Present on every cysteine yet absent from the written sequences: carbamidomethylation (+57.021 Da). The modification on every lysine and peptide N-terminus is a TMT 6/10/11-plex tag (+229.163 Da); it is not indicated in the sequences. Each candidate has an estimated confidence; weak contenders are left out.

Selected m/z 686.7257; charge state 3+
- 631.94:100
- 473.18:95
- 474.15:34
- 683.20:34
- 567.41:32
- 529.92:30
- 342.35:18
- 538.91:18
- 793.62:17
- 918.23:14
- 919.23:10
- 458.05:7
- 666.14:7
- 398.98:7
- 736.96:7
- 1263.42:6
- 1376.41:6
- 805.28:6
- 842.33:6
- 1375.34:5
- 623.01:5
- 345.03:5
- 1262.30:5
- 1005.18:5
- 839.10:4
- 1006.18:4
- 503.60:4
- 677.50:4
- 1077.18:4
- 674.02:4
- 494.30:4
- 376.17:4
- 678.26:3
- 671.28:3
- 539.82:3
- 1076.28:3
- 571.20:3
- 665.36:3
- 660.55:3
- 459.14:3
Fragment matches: 342.35 [y4++] | 376.17 [y1] | 473.18 [y2] | 474.15 [y2 isotope] | 529.92 [b8-H2O++] | 538.91 [b8++] | 567.41 [b9++] | 631.94 [b10++] | 665.36 [y4-H2O] | 666.14 [y4-NH3] | 683.20 [y4] | 793.62 [b13++] | 805.28 [b5] | 918.23 [b6] | 919.23 [b6 isotope] | 1005.18 [b7] | 1076.28 [b8] | 1262.30 [b10] | 1375.34 [b11]
Best match: NPNSYLSAGEIPLPK, secure, 99%
Modifications: only the fixed ones
Monoisotopic mass: 2057.1563 Da
Share of listed intensity explained: 82%
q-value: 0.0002
Organism: Mus musculus
Measured neutral mass: 2057.155 Da
Residues whose order the peaks leave open: N1-Y5, P12-L13

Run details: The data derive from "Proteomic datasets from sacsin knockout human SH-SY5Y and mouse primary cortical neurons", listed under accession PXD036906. Sample: Mus musculus. Cleavage enzyme: trypsin. The data were collected using CID fragmentation. The fragment scans are low resolution (about ±0.5 m/z).